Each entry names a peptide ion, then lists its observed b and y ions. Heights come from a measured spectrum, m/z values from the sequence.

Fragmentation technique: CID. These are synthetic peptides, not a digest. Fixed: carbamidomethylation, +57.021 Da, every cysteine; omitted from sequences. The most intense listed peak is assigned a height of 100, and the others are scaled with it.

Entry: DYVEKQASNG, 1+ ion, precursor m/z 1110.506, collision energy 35
378.166 12 b3
476.210 4 y5
507.209 27 b4
604.305 34 y6
635.304 16 b5
733.348 31 y7
763.362 94 b6
832.416 12 y8
834.399 100 b7
921.431 59 b8
995.479 71 y9
1035.474 59 b9

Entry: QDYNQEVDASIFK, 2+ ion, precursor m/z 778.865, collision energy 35
244.093 4 b2
294.181 21 y2
390.219 4 y7++
407.156 19 b3
407.265 19 y3
494.297 29 y4
521.199 7 b4
565.334 47 y5
575.791 5 y10++
649.258 7 b5
657.322 9 y11++
680.361 100 y6
714.836 4 y12++
877.369 10 b7
908.472 71 y8
992.396 11 b8
1036.531 23 y9
1063.433 6 b9
1150.465 23 b10
1150.574 23 y10
1263.549 2 b11
1313.637 19 y11
1410.617 4 b12
1428.664 2 y12

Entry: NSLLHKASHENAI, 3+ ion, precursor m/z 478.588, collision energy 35
132.102 1 y1
202.082 3 b2
203.139 2 y2
283.158 1 b5++
315.166 4 b3
317.182 1 y3
347.206 1 b6++
371.180 1 y7++
382.724 1 b7++
428.250 1 b4
435.227 27 y8++
446.225 3 y4
494.770 5 b9++
503.757 6 y9++
559.291 3 b10++
560.299 12 y10++
565.309 3 b5
583.283 1 y5
616.841 27 y11++
651.831 100 b12++
660.357 14 y12++
670.315 1 y6
693.404 1 b6
741.353 1 y7
764.441 1 b7
851.473 1 b8
869.448 1 y8
988.532 1 b9
1006.506 1 y9
1117.575 1 b10

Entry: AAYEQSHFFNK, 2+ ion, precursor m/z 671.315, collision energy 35
261.156 17 y2
306.145 8 b3
346.679 1 y5++
390.195 2 y6++
394.172 1 b7++
408.224 25 y3
435.187 9 b4
454.225 2 y7++
467.706 1 b8++
518.746 7 y8++
541.241 1 b9++
555.293 37 y4
563.246 4 b5
598.262 1 b10++
600.278 100 y9++
635.796 22 y10++
650.278 4 b6
692.352 19 y5
779.383 38 y6
787.337 17 b7
907.442 27 y7
934.405 27 b8
1036.485 20 y8
1081.474 25 b9
1195.517 16 b10
1199.548 8 y9
1270.585 1 y10

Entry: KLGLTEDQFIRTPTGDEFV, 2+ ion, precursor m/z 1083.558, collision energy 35
394.197 1 y3
412.292 3 b4
509.224 1 y4
511.251 1 y9++
513.340 2 b5
566.246 1 y5
573.314 1 b10++
641.327 1 y11++
642.382 5 b6
651.364 1 b11++
667.293 1 y6
701.888 1 b12++
705.357 1 y12++
750.414 1 b13++
757.409 42 b7
764.346 21 y7
800.938 8 b14++
827.391 1 y14++
829.449 5 b15++
865.394 15 y8
877.915 15 y15++
885.468 5 b8
886.963 100 b16++
934.457 2 y16++
951.484 29 b17++
962.968 4 y17++
1019.510 19 y18++
1021.495 46 y9
1025.018 44 b18++
1032.536 8 b9
1134.579 15 y10
1145.620 22 b10
1281.647 13 y11
1301.721 16 b11
1402.769 15 b12
1409.706 30 y12
1499.822 1 b13
1524.733 11 y13
1600.869 1 b14
1653.776 6 y14
1657.891 1 b15
1754.823 10 y15
1772.918 1 b16
1867.907 1 y16
1901.960 1 b17
1924.929 6 y17